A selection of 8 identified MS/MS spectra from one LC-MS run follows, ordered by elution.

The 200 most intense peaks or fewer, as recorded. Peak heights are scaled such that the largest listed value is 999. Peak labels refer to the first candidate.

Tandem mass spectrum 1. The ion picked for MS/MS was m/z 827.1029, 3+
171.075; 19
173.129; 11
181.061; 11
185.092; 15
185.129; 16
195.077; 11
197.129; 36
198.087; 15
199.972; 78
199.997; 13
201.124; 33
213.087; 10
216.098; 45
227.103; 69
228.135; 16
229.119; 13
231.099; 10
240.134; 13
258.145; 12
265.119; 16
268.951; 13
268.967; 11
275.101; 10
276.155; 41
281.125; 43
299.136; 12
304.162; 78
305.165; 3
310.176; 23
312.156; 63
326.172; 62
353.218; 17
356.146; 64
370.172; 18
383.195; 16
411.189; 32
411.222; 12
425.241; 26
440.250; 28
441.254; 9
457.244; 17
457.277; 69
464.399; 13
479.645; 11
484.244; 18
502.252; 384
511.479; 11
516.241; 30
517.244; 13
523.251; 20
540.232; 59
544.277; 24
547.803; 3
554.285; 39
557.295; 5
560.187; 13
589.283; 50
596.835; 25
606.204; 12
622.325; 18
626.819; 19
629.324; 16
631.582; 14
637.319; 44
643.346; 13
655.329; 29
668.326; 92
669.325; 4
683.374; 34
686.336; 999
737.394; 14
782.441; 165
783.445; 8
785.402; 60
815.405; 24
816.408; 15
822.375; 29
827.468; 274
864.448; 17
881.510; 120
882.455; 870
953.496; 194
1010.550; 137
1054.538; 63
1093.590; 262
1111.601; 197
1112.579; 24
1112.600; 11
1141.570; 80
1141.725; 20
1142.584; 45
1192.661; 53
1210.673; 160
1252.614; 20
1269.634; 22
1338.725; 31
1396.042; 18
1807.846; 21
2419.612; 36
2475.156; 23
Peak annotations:
276.155 y2+
502.252 y4+
589.283 y5+
686.336 y6+
785.402 y7+
882.455 y8+
953.496 y9+
1054.538 y10+
1141.570 y11+
1269.634 y12+
457.277 b4+
683.374 b6+
782.441 b7+
881.510 b8+
1010.550 b9+
1111.601 b10+
1210.673 b11+
1338.725 b12+
258.145 y2-H2O+
484.244 y4-H2O+
668.326 y6-H2O+
864.448 y8-H2O+
1252.614 y12-NH3+
440.250 b4-NH3+
1093.590 b10-H2O+
1192.661 b11-H2O+
596.835 b11-H2O++
173.129 IS-CO internal
185.092 PS internal
197.129 PV internal
198.087 SQ-H2O internal
201.124 IS internal
213.087 ET-H2O internal
216.098 SQ internal
227.103 PE internal
228.135 VQ internal
229.119 EV internal
231.099 ET internal
326.172 PEV internal
356.146 PEE internal
411.189 PSPE internal
425.241 PEVV internal
540.232 PSPEE internal
554.285 PEVVE internal
655.329 PEVVET internal
441.254 b4-NH3+ iso1
669.325 y6-H2O+ iso1
783.445 b7+ iso1
1112.600 b10+ iso1
Rank 1: KISQPEVVETVQSTAPVPSPEEK
Estimated probability: 99%
Modified residues: none; Share of listed intensity explained: 78%; Backbone bonds with an ion: 16 of 22; Order not shown by the fragments: K1-Q4, P5-E6, P20-E21, E22-K23

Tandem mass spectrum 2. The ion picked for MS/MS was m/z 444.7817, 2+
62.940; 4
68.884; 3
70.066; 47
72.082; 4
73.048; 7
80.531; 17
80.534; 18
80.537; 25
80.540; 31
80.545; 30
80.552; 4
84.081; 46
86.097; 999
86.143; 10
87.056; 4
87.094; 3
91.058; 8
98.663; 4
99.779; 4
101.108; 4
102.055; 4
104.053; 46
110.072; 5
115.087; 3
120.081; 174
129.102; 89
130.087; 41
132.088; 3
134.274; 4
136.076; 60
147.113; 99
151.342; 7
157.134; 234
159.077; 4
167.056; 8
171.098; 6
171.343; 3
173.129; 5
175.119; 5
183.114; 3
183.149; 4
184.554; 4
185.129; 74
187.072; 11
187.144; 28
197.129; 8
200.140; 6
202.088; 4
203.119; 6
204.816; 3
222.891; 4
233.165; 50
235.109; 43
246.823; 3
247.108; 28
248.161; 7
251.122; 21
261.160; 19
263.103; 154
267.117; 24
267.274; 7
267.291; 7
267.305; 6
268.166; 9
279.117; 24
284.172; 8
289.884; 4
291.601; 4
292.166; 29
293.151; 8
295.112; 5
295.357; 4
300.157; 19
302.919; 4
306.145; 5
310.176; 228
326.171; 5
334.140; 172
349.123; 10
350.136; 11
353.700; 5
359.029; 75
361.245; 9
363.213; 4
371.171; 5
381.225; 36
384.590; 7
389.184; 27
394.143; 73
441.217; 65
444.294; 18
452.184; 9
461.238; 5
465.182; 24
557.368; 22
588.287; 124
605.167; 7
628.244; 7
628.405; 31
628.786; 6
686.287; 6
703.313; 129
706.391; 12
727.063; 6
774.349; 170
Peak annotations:
147.113 y1+
248.161 y2+
361.245 y3+
557.368 y5+
628.405 y6+
261.160 b2+
129.102 y1-H2O+
130.087 y1-NH3+
233.165 a2+
197.129 PV internal
268.166 APV internal
70.066 imm(P)
72.082 imm(V)
84.081 imm(K-NH3)
86.097 imm(L/I)
101.108 imm(K)
120.081 imm(F)
Rank 1: FLAPVITK
Estimated probability: 90%
Modified residues: none; Share of listed intensity explained: 41%; Backbone bonds with an ion: 5 of 7; Order not shown by the fragments: F1-L2, P4-V5
Looks chimeric with: LADFMYK (2+), giving b2+ 185.129, b3+ 300.157, y2+ 310.176, y3+ 441.217, y4+ 588.287, y5+ 703.313, y6+ 774.349

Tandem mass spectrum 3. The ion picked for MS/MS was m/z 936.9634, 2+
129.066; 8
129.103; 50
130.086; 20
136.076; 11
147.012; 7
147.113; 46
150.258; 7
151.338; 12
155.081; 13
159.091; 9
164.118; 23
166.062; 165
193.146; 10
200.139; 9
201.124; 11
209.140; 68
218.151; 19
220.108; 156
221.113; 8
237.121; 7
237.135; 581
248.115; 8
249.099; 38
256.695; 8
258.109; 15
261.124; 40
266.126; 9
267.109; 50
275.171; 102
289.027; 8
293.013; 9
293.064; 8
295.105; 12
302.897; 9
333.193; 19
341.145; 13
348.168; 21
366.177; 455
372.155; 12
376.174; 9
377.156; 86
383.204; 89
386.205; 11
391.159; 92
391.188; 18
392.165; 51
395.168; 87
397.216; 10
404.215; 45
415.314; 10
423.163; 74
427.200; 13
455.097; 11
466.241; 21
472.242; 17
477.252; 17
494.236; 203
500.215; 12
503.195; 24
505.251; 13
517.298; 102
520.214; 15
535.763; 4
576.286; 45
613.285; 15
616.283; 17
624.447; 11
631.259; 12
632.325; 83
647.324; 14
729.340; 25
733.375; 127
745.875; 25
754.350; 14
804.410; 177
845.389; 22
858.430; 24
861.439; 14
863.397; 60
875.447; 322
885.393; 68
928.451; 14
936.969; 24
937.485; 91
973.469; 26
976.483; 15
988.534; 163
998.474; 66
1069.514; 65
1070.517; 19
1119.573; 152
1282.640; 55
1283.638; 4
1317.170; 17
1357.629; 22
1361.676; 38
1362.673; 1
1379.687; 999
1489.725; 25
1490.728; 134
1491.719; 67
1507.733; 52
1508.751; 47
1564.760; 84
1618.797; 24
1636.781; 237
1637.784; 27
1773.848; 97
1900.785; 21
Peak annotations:
147.113 y1+
218.151 y2+
275.171 y3+
404.215 y4+
517.298 y5+
632.325 y6+
733.375 y7+
804.410 y8+
875.447 y9+
988.534 y10+
1119.573 y11+
1282.640 y12+
1379.687 y13+
1636.781 y15+
1773.848 y16+
237.135 b2+
366.177 b3+
494.236 b4+
754.350 b6+
885.393 b7+
998.474 b8+
1069.514 b9+
129.103 y1-H2O+
130.086 y1-NH3+
200.139 y2-H2O+
201.124 y2-NH3+
386.205 y4-H2O+
1361.676 y13-H2O+
1489.725 y14-H2O+
1490.728 y14-NH3+
348.168 b3-H2O+
209.140 a2+
466.241 a4+
928.451 precursor-NH3++
129.066 GA internal
249.099 HE-H2O internal
258.109 EQ internal
261.124 PY internal
267.109 HE internal
377.156 HEQ-H2O internal
392.165 PYM internal
395.168 HEQ internal
505.251 PYMI internal
576.286 PYMIA internal
647.324 PYMIAA internal
136.076 imm(Y)
1070.517 b9+ iso1
1283.638 y12+ iso1
1362.673 y13-H2O+ iso1
1491.719 y14-NH3+ iso1
1637.784 y15+ iso1
Rank 1: VHEQPYMIAATDLEGAK
Estimated probability: 99%
Modified residues: none; Share of listed intensity explained: 76%; Backbone bonds with an ion: 16 of 16; Order not shown by the fragments: none

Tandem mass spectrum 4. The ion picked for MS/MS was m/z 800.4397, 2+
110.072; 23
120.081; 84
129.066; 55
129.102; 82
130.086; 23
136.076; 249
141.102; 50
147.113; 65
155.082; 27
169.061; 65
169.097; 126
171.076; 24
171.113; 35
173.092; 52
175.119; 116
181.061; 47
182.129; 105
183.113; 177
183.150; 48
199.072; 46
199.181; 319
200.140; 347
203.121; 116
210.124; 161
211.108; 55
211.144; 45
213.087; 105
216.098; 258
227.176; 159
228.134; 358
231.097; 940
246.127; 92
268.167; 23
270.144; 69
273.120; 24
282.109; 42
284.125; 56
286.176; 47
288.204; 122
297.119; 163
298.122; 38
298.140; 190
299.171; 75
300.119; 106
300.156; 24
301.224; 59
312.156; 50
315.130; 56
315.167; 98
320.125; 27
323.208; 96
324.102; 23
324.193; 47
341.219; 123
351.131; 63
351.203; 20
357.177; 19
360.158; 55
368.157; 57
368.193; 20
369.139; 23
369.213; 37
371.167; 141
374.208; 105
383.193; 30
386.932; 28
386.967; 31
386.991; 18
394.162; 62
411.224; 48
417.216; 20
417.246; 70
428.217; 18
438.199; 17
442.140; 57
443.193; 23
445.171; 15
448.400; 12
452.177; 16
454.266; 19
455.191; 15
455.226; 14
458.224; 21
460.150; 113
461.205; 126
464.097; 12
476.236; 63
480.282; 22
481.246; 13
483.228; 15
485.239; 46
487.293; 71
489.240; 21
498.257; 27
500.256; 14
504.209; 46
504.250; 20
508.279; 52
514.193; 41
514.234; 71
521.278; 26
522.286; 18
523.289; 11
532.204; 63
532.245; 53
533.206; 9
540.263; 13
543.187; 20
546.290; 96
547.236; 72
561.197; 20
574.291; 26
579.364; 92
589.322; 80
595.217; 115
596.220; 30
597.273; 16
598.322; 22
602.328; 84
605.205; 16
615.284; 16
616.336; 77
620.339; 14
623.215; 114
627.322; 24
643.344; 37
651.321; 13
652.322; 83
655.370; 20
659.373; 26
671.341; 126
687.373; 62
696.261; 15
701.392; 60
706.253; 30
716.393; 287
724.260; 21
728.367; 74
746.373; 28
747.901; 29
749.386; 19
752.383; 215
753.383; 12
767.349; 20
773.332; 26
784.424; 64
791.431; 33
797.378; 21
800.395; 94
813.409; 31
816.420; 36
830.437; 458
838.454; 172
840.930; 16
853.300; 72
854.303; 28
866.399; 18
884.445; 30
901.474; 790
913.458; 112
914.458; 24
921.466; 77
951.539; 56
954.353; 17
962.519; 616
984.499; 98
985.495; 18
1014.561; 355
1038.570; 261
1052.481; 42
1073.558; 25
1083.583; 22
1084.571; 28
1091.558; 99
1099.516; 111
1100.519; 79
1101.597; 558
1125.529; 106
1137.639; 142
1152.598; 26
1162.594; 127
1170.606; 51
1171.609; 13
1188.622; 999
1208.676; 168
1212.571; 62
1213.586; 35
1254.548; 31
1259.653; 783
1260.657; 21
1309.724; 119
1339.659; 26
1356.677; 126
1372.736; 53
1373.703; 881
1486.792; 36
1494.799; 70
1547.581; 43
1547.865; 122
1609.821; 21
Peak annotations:
175.119 y1+
288.204 y2+
417.246 y3+
546.290 y4+
659.373 y5+
716.393 y6+
830.437 y7+
901.474 y8+
1014.561 y9+
1101.597 y10+
1188.622 y11+
1373.703 y13+
1486.792 y14+
227.176 b2+
813.409 y7-NH3+
884.445 y8-NH3+
1083.583 y10-H2O+
1084.571 y10-NH3+
1170.606 y11-H2O+
1356.677 y13-NH3+
199.181 a2+
791.431 precursor-H2O++
273.120 GQS internal
299.171 LGQ internal
300.156 GIE internal
1171.609 y11-H2O+ iso1
Rank 1: ILGQSSLANGIEEIR
Estimated probability: 99%
Modified residues: none; Share of listed intensity explained: 31%; Backbone bonds with an ion: 13 of 14; Order not shown by the fragments: G3-Q4
Looks chimeric with: SQVFSTAADGQTAVSIHVLQGER (3+), giving b2+ 216.098, b3+ 315.167, y4+ 489.240, y5+ 602.328, y6+ 701.392, y7+ 838.454, y8+ 951.539, y9+ 1038.570, y10+ 1137.639, y11+ 1208.676, y12+ 1309.724, y14+ 1494.799, y15+ 1609.821

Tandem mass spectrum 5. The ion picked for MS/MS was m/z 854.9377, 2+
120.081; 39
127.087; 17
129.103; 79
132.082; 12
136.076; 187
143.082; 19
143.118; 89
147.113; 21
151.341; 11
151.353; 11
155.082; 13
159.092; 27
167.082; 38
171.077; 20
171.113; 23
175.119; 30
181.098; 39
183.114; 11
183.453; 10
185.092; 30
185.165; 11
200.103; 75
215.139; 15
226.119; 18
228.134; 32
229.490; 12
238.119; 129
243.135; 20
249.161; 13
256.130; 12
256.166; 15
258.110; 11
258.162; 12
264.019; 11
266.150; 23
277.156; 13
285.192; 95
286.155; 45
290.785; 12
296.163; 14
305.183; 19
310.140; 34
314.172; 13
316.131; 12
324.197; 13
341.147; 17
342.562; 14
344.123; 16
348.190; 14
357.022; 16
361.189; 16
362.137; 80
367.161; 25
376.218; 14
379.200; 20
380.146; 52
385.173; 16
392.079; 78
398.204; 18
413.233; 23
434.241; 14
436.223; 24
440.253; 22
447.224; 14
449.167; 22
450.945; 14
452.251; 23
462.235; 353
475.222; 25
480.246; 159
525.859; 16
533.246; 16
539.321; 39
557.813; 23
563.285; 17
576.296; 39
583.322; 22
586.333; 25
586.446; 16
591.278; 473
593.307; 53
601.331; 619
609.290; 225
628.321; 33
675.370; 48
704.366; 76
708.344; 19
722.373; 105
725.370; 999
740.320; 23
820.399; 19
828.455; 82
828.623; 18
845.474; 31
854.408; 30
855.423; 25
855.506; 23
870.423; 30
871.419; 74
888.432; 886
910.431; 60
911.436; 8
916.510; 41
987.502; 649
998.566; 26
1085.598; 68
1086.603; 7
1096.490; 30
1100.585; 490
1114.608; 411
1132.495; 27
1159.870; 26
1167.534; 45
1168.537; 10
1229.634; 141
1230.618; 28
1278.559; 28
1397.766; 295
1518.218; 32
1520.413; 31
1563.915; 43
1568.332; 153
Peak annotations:
175.119 y1+
628.321 y6+
725.370 y7+
888.432 y8+
987.502 y9+
1100.585 y10+
1229.634 y11+
379.200 b4+
480.246 b5+
609.290 b6+
722.373 b7+
708.344 y7-NH3+
870.423 y8-H2O+
361.189 b4-H2O+
462.235 b5-H2O+
591.278 b6-H2O+
704.366 b7-H2O+
452.251 a5+
127.087 GP-CO internal
143.118 LG-CO internal
155.082 GP internal
171.113 LG internal
215.139 EL-CO internal
226.119 PGA internal
238.119 GPT-H2O internal
243.135 EL internal
256.130 GPT internal
385.173 GPTE internal
136.076 imm(Y)
Rank 1: [Gln->pyro-Glu]-QLGPTELVYPGASHTR
Estimated probability: 99%
Modified residues: cyclisation to pyroglutamate on the N-terminus; Share of listed intensity explained: 57%; Backbone bonds with an ion: 8 of 15; Order not shown by the fragments: Q1-P4, G11-T15
Looks chimeric with: ESYIMSGIGAVPGAATGK (2+), giving y1+ 147.113, y3+ 305.183, y4+ 376.218, b3+ 380.146, y7+ 601.331, y10+ 828.455, y12+ 998.566, y13+ 1085.598

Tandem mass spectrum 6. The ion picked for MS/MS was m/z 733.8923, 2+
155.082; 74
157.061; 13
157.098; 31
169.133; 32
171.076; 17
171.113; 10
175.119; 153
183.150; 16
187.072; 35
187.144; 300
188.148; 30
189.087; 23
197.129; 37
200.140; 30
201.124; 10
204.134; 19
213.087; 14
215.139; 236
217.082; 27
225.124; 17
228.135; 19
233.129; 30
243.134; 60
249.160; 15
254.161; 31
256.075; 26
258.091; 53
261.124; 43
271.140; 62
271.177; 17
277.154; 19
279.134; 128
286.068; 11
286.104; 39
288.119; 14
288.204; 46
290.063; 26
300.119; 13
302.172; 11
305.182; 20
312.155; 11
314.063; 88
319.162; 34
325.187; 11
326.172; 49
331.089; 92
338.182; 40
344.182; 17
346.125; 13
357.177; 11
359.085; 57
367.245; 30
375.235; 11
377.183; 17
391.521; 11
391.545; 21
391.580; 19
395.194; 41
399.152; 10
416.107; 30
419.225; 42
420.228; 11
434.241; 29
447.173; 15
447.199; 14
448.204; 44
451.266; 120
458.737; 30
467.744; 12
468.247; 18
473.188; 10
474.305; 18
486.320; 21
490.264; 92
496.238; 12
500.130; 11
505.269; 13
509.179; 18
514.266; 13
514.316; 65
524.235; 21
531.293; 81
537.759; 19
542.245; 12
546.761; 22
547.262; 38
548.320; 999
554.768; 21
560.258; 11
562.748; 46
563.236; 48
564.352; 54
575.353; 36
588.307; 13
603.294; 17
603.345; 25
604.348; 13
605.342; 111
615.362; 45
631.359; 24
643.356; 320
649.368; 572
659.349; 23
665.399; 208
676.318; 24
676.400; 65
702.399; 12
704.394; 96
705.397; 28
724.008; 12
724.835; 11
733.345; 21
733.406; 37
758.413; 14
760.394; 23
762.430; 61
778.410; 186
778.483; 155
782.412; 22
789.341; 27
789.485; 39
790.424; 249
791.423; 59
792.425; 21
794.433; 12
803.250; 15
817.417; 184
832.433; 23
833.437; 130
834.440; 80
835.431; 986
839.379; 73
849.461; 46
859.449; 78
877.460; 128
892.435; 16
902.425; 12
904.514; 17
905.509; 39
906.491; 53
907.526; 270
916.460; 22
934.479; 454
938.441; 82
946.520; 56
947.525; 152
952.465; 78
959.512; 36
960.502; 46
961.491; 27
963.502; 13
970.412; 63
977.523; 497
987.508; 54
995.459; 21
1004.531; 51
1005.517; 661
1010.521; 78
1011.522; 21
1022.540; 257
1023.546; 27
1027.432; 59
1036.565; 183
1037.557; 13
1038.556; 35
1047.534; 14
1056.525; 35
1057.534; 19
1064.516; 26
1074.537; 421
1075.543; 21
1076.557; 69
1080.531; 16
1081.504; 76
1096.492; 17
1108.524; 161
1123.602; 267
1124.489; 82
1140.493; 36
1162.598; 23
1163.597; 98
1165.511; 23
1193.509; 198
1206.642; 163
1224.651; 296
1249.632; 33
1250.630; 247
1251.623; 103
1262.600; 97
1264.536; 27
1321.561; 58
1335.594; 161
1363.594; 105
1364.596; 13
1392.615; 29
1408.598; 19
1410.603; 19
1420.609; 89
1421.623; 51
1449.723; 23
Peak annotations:
175.119 y1+
338.182 y2+
451.266 y3+
564.352 y4+
665.399 y5+
778.483 y6+
907.526 y7+
1036.565 y8+
1123.602 y9+
1224.651 y10+
243.134 b2+
344.182 b3+
560.258 b5+
434.241 y3-NH3+
1206.642 y10-H2O+
225.124 b2-H2O+
326.172 b3-H2O+
542.245 b5-H2O+
215.139 a2+
Rank 1: ELTSEEITLLYR
Estimated probability: 99%
Modified residues: none; Share of listed intensity explained: 15%; Backbone bonds with an ion: 10 of 11; Order not shown by the fragments: E1-L2

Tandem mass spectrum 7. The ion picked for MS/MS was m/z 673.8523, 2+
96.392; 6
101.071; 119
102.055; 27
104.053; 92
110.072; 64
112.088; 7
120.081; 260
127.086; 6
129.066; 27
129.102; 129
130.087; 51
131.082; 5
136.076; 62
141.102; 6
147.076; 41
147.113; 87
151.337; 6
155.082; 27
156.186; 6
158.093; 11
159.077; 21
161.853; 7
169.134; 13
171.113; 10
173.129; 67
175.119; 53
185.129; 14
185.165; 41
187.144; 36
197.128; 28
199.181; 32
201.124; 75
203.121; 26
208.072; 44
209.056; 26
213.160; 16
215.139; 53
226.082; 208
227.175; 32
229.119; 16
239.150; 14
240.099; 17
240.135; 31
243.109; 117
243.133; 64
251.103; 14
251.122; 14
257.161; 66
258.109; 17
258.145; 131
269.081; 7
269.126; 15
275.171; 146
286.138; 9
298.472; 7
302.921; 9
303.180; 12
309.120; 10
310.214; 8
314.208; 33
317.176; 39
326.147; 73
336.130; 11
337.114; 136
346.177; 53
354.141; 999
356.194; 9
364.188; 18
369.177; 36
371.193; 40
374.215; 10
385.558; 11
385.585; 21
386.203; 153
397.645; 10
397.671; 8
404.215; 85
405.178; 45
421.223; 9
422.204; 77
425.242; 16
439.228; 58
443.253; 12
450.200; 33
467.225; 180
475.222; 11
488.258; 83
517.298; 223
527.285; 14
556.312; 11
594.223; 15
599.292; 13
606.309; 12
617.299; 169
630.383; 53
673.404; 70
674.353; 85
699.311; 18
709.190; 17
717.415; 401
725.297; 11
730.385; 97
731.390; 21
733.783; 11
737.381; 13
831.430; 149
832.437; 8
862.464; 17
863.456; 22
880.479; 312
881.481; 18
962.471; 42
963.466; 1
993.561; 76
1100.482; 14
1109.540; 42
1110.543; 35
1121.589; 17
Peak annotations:
147.113 y1+
275.171 y2+
404.215 y3+
517.298 y4+
630.383 y5+
717.415 y6+
880.479 y7+
993.561 y8+
226.082 b2+
354.141 b3+
467.225 b4+
129.102 y1-H2O+
130.087 y1-NH3+
257.161 y2-H2O+
258.145 y2-NH3+
386.203 y3-H2O+
862.464 y7-H2O+
863.456 y7-NH3+
208.072 b2-H2O+
209.056 b2-NH3+
336.130 b3-H2O+
337.114 b3-NH3+
450.200 b4-NH3+
699.311 b6-H2O+
326.147 a3+
439.228 a4+
173.129 SI-CO internal
199.181 IL-CO internal
201.124 SI internal
215.139 LE-CO internal
227.175 IL internal
240.099 EQ-H2O internal
243.109 NQ internal
243.133 LE internal
251.103 YS internal
258.109 EQ internal
314.208 SIL internal
346.177 LYS-H2O internal
356.194 NQL internal
364.188 LYS internal
371.193 LEQ internal
443.253 SILE internal
101.071 imm(Q)
102.055 imm(E)
136.076 imm(Y)
881.481 y7+ iso1
Rank 1: [Gln->pyro-Glu]-QNQLYSILEQK
Estimated probability: 99%
Modified residues: cyclisation to pyroglutamate on the N-terminus; Share of listed intensity explained: 68%; Backbone bonds with an ion: 9 of 10; Order not shown by the fragments: Q1-N2
Looks chimeric with: TGMGFDNSVFMTIENAQR (3+), giving b2+ 159.077, y1+ 175.119, y2+ 303.180, y3+ 374.215, y4+ 488.258, y5+ 617.299, y6+ 730.385, y7+ 831.430, y8+ 962.471, y9+ 1109.540

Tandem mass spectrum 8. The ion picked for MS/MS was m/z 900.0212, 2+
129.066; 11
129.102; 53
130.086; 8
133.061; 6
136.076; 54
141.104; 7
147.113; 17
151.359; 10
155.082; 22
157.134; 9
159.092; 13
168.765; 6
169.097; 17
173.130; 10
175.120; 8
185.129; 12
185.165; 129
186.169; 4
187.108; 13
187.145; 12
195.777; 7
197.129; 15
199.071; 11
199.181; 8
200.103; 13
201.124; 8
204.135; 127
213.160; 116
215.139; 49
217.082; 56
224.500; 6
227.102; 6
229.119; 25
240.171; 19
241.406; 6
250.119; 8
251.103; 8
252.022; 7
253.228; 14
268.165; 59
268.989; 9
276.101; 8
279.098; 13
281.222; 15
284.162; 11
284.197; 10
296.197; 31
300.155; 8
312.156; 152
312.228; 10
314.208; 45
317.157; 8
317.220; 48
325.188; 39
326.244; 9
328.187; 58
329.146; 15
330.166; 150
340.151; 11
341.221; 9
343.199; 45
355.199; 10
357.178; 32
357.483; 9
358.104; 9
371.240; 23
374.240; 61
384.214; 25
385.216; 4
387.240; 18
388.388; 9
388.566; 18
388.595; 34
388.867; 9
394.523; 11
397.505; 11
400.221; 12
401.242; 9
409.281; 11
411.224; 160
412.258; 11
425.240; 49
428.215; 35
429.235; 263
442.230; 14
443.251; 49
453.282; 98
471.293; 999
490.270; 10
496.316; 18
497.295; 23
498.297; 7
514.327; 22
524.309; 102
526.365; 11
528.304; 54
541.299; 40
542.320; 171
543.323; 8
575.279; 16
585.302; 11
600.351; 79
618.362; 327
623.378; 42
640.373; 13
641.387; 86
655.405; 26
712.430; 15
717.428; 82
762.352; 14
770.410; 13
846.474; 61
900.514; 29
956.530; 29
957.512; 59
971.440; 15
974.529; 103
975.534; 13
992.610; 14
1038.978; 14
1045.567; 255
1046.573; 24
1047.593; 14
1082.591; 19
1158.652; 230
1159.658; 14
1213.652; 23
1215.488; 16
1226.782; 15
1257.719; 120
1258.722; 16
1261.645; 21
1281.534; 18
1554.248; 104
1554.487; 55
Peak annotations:
147.113 y1+
204.135 y2+
317.220 y3+
374.240 y4+
471.293 y5+
618.362 y6+
717.428 y7+
846.474 y8+
974.529 y9+
1045.567 y10+
1158.652 y11+
1257.719 y12+
213.160 b2+
328.187 b3+
429.235 b4+
542.320 b5+
641.387 b6+
129.102 y1-H2O+
130.086 y1-NH3+
187.108 y2-NH3+
957.512 y9-NH3+
411.224 b4-H2O+
524.309 b5-H2O+
623.378 b6-H2O+
185.165 a2+
401.242 a4+
514.327 a5+
155.082 PG internal
157.134 LA-CO internal
185.129 LA internal
187.145 TL-CO internal
197.129 TL-H2O internal
199.071 DT-H2O internal
200.103 AQ internal
201.124 ID-CO internal
215.139 TL internal
217.082 DT internal
229.119 ID internal
268.165 PGL internal
284.197 VLA internal
296.197 TLV-H2O internal
312.156 IDT-H2O internal
314.208 TLV internal
325.188 PGLG internal
326.244 LVL internal
329.146 AQE internal
330.166 IDT internal
357.178 QEV internal
412.258 VLAQ internal
428.215 AQEV internal
442.230 LAQE internal
443.251 IDTL internal
186.169 a2+ iso1
543.323 b5+ iso1
975.534 y9+ iso1
1046.573 y10+ iso1
1159.658 y11+ iso1
1258.722 y12+ iso1
Rank 1: VIDTLVLAQEVFPGLGK
Estimated probability: 99%
Modified residues: none; Share of listed intensity explained: 76%; Backbone bonds with an ion: 15 of 16; Order not shown by the fragments: V1-I2

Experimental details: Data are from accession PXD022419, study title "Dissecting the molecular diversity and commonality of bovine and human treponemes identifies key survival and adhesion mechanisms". Conditions of this sample: organism: Treponema phagedenis; material: cell pellet. Peptides were generated by digestion with trypsin. Mass spectrometer: Q Exactive.